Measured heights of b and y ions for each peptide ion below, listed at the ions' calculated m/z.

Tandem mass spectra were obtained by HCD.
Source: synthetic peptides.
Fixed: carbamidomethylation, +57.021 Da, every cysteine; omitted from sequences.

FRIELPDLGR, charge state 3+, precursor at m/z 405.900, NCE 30
173.12 1 y3²⁺
175.12 8 y1
209.13 1 b3²⁺
232.14 11 y2
273.66 5 b4²⁺
279.16 45 y5²⁺
304.18 10 b2
330.20 1 b5²⁺
345.22 56 y3
417.26 6 b3
460.25 54 y4
546.30 100 b4
557.30 58 y5
659.39 33 b5
670.39 1 y6
871.47 5 b7

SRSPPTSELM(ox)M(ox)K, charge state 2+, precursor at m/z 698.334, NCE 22
244.14 95 b2
294.15 63 y2
331.17 92 b3
441.18 52 y3
554.27 64 y4
625.28 82 b11²⁺
683.31 73 y5
842.40 98 b8
871.39 48 y7
955.48 100 b9
1065.50 79 y9
1102.52 54 b10
1152.53 77 y10

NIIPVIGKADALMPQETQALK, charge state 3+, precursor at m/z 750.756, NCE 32
147.11 15 y1
228.13 7 b2
260.20 5 y2
331.23 4 y3
341.22 8 b3
457.75 47 y8²⁺
459.29 6 y4
523.27 4 y9²⁺
537.34 2 b5
560.34 12 y5
689.38 10 y6
772.41 3 y14²⁺
800.92 7 y15²⁺
817.44 7 y7
907.00 22 y17²⁺
914.49 100 y8
1045.53 21 y9
1092.64 11 b11
1158.62 5 y10
1205.73 7 b12
1229.66 6 y11
1344.68 6 y12
1415.72 7 y13

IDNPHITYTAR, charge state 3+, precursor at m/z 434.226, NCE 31
175.12 15 y1
229.12 11 b2
246.16 4 y2
289.14 1 b5²⁺
343.16 2 b3
347.20 10 y3
431.23 60 y7²⁺
440.21 1 b4
479.76 66 y8²⁺
510.27 19 y4
528.26 7 b9²⁺
536.78 3 y9²⁺
563.78 1 b10²⁺
577.27 11 b5
594.29 27 y10²⁺
611.31 100 y5
690.36 1 b6
724.40 95 y6
861.46 29 y7
958.51 12 y8

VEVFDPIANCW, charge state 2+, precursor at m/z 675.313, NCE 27
205.10 59 y1
229.12 100 b2
328.19 48 b3
365.13 60 y2
475.26 7 b4
479.17 18 y3
550.21 16 y4
590.28 23 b5
687.33 6 b6
760.34 29 y6
800.42 14 b7
871.46 9 b8

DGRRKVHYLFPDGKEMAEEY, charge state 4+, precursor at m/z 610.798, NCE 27
182.08 100 y1
311.12 6 y2
329.16 2 b3
375.88 3 b9³⁺
424.90 18 b10³⁺
425.24 11 b7²⁺
506.78 5 b8²⁺
557.30 3 b14³⁺
563.32 18 b9²⁺
584.74 7 y10²⁺
600.32 7 b15³⁺
636.85 51 b10²⁺
644.00 5 b16³⁺
667.68 12 b17³⁺
704.68 14 y17³⁺
710.69 42 b18³⁺
742.89 16 b12²⁺
753.70 63 b19³⁺
771.40 5 b13²⁺
899.97 5 b15²⁺

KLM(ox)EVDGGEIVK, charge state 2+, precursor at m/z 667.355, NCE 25
147.11 94 y1
242.19 9 b2
246.18 67 y2
359.27 15 y3
488.23 12 b9²⁺
544.77 22 b10²⁺
546.77 7 y10²⁺
594.30 28 b11²⁺
602.35 53 y6
603.31 41 y11²⁺
617.33 30 b5
717.38 8 y7
732.36 35 b6
816.45 13 y8
945.49 14 y9
975.45 79 b9
1088.53 100 b10
1092.52 34 y10
1187.60 51 b11
1205.61 33 y11

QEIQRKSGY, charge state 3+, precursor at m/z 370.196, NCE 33
182.08 87 y1
239.10 34 y2
258.11 2 b2
305.67 20 y5²⁺
326.13 4 y3
369.70 89 y6²⁺
371.19 2 b3
426.24 100 y7²⁺
435.74 2 b7²⁺
454.23 15 y4
464.25 85 b8²⁺
490.76 12 y8²⁺
610.33 38 y5
655.35 18 b5
738.39 63 y6
851.47 7 y7

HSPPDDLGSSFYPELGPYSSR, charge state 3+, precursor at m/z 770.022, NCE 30
175.12 6 y1
225.10 4 b2
262.15 2 y2
349.18 4 y3
381.67 9 b7²⁺
410.19 18 b8²⁺
453.70 2 b9²⁺
503.25 37 y9²⁺
512.25 2 y4
584.79 10 y10²⁺
609.30 17 y5
649.26 16 b6
666.32 43 y6
762.34 9 b7
779.40 27 y7
819.36 5 b8
906.40 4 b9
908.45 13 y8
993.43 11 b10
1005.50 100 y9
1140.50 21 b11
1168.56 14 y10
1303.56 16 b12
1315.63 3 y11

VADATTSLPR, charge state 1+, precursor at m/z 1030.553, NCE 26
175.12 2 y1
272.17 12 y2
385.26 4 y3
472.29 2 y4
559.27 1 b6
573.34 3 y5
646.30 2 b7
674.38 2 y6
745.42 100 y7
759.39 6 b8
860.45 5 y8

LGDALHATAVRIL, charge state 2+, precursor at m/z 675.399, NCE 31
132.10 10 y1
171.11 3 b2
245.19 2 y2
286.14 22 b3
357.18 43 b4
401.29 13 y3
440.77 77 y8²⁺
470.26 12 b5
475.26 1 b10²⁺
497.31 12 y9²⁺
500.36 10 y4
532.83 19 y10²⁺
553.31 29 b11²⁺
571.39 17 y5
590.35 13 y11²⁺
607.32 36 b6
609.85 17 b12²⁺
618.86 36 y12²⁺
672.44 60 y6
678.36 22 b7
743.48 100 y7
779.40 7 b8
850.44 4 b9
880.54 91 y8
949.51 5 b10
993.62 12 y9
1236.71 1 y12

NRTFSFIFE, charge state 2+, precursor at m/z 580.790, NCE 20
148.06 17 y1
271.15 1 b2
295.13 78 y2
372.20 1 b3
377.19 2 b6²⁺
408.21 4 y3
433.73 15 b7²⁺
507.26 11 b8²⁺
519.27 3 b4
555.28 1 y4
606.30 3 b5
642.31 1 y5
753.37 21 b6
866.45 100 b7
890.43 1 y7
1013.52 19 b8